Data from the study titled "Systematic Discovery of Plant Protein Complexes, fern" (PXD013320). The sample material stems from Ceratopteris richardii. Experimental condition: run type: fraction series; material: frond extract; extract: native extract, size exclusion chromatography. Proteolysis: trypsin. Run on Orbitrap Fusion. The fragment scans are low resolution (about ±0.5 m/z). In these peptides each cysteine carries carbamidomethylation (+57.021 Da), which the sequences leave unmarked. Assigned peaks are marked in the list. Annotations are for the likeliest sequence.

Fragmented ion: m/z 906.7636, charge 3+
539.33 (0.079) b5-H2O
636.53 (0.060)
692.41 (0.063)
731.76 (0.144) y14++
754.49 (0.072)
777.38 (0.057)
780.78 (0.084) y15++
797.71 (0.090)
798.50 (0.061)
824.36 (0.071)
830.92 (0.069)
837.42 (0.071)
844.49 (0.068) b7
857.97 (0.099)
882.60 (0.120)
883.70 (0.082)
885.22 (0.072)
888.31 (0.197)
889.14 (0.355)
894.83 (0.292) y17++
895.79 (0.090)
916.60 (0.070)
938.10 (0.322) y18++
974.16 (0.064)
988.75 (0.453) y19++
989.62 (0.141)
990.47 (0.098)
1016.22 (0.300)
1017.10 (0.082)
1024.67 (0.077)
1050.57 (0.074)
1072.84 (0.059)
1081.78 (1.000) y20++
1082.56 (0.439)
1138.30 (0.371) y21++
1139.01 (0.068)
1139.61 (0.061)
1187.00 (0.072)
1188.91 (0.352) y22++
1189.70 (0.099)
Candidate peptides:
#1 DNLTLWTSDLPEDGGEEQGKGESLK (confidence 90%)
Error: +0.8 ppm | Share of listed intensity explained: 49% | Backbone bonds with an ion: 8 of 24 | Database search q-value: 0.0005 | Protein match: 14-3-3 domain-containing protein (KP509_31G032200, A0A8T2QWU1) | Location: 229-253